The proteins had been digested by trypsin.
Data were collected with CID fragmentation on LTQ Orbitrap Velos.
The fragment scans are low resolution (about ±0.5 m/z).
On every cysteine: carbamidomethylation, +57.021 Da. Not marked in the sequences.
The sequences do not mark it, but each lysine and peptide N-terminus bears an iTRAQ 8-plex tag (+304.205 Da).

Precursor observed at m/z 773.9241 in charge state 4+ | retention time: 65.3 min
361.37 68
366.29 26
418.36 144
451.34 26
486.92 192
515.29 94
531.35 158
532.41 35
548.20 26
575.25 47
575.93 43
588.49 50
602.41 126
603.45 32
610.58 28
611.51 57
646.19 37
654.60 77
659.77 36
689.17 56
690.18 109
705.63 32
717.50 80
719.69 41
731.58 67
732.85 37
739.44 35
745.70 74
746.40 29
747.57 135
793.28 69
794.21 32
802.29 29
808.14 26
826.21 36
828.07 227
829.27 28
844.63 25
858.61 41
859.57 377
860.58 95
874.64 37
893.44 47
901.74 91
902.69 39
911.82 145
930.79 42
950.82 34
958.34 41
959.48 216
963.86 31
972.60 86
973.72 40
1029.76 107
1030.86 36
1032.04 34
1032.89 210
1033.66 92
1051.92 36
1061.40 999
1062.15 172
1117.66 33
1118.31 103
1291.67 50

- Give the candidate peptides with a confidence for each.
  LLAEQLGFDFFEASAKENISVR
Confidence in the match: 0.99

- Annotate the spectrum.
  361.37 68 y3
366.29 26 ?
418.36 144 b1
451.34 26 ?
486.92 192 b6 2+
515.29 94 ?
531.35 158 b2
532.41 35 b2 isotope
548.20 26 ?
575.25 47 ?
575.93 43 ?
588.49 50 y5
602.41 126 b3
603.45 32 b3 isotope
610.58 28 ?
611.51 57 ?
646.19 37 ?
654.60 77 ?
659.77 36 ?
689.17 56 ?
690.18 109 y10 2+
705.63 32 ?
717.50 80 y6
719.69 41 ?
731.58 67 b4
732.85 37 ?
739.44 35 ?
745.70 74 ?
746.40 29 ?
747.57 135 ?
793.28 69 ?
794.21 32 ?
802.29 29 ?
808.14 26 ?
826.21 36 ?
828.07 227 y12 2+
829.27 28 ?
844.63 25 ?
858.61 41 ?
859.57 377 b5
860.58 95 b5 isotope
874.64 37 ?
893.44 47 ?
901.74 91 y13 2+
902.69 39 ?
911.82 145 ?
930.79 42 ?
950.82 34 ?
958.34 41 ?
959.48 216 y14 2+
963.86 31 ?
972.60 86 b6 or b15 2+
973.72 40 ?
1029.76 107 b7
1030.86 36 b7 isotope
1032.04 34 ?
1032.89 210 y15 2+
1033.66 92 ?
1051.92 36 ?
1061.40 999 y16 2+
1062.15 172 ?
1117.66 33 y17 2+
1118.31 103 ?
1291.67 50 b9

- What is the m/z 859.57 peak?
  Peak at m/z 859.57, assigned b5: the first 5 residues (LLAEQ), charge 1+.

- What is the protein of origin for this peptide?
  Ras-related protein Rab-3B (Rab3b, Q63941, Rattus norvegicus), residues 152 to 173.